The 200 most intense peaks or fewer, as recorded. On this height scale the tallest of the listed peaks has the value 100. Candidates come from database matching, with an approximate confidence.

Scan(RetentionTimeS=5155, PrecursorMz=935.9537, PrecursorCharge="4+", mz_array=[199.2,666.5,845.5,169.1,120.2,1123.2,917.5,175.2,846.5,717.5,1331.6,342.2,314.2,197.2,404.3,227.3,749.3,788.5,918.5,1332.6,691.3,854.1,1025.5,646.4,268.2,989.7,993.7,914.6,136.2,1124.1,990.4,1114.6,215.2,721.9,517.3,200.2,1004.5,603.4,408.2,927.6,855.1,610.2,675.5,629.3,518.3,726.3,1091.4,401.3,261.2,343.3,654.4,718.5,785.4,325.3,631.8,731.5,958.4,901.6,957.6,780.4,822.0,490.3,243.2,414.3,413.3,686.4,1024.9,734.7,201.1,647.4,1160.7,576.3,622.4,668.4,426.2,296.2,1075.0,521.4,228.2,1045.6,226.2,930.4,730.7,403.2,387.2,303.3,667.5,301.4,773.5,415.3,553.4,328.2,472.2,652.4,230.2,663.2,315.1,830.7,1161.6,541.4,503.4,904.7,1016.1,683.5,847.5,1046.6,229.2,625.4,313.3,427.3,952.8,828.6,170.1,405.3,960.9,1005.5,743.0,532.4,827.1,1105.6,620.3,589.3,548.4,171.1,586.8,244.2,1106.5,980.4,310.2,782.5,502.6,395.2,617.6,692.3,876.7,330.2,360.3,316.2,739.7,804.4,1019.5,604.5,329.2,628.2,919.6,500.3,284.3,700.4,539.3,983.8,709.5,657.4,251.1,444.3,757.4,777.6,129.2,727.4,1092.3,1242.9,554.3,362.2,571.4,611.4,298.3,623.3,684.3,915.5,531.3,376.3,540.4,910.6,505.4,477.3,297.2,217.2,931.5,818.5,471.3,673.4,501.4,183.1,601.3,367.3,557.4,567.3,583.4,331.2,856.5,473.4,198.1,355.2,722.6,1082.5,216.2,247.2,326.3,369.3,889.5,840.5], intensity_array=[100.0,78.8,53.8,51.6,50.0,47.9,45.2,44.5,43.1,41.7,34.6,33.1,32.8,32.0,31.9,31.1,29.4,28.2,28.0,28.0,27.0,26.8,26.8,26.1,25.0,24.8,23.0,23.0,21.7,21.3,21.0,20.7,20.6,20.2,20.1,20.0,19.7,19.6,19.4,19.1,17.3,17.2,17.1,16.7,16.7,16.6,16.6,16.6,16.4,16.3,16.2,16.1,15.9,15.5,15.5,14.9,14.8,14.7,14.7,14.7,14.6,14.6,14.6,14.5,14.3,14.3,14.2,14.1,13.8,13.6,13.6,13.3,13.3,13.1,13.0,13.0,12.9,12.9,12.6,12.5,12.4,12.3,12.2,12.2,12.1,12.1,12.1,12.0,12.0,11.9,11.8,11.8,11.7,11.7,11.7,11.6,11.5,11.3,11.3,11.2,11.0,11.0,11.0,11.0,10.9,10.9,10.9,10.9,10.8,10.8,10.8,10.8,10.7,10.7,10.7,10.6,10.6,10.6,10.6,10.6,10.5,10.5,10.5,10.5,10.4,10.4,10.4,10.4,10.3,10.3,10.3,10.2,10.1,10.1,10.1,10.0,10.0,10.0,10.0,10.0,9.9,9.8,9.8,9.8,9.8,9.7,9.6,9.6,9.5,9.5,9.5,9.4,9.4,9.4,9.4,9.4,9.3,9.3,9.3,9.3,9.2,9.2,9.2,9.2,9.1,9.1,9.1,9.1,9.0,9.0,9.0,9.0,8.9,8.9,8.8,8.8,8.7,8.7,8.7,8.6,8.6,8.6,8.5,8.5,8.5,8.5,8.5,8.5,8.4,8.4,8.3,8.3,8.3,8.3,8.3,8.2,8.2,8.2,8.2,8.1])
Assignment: LIDYGFHAPTM[Oxidation]SFPVAGTLM[Oxidation]VEPTESEGKAELDR
Reliability: confident, 99%
Modifications: oxidation on M11 and oxidation on M20
Monoisotopic mass: 3739.7750 Da
Share of listed intensity explained: 23%
Bonds covered: 11 of 33
Order not fixed by the main ion series: Y4-F13, P14-A16, G17-E22, P23-E25, S26-E27, A30-E31, L32-D33
Annotated peaks:
| m/z | ion |
|---|---|
| 120.2 | immonium F |
| 175.2 | y1+ |
| 199.2 | a2+ |
| 227.3 | b2+ |
| 314.2 | a3+ |
| 342.2 | b3+ |
| 403.2 | y3+ |
| 603.4 | y5+ |
| 604.5 | y5+ isotope |
| 666.5 | y12++ |
| 691.3 | b6-H2O+ |
| 692.3 | b6-H2O+ isotope |
| 731.5 | y6+ |
| 788.5 | y7+ |
| 917.5 | y8+ or b8+ |
| 989.7 | y18++ |
| 1004.5 | y9+ |
| 1005.5 | y9+ isotope |
| 1123.2 | y21++ |
| 1331.6 | y12+ |
| 1332.6 | y12+ isotope |

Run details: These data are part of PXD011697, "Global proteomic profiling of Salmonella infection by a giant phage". Derived from Salmonella phage SPN3US. Peptides were generated by digestion with trypsin. Instrument = Orbitrap Fusion Lumos. Fragment masses are of low resolution, good to about 0.5 m/z.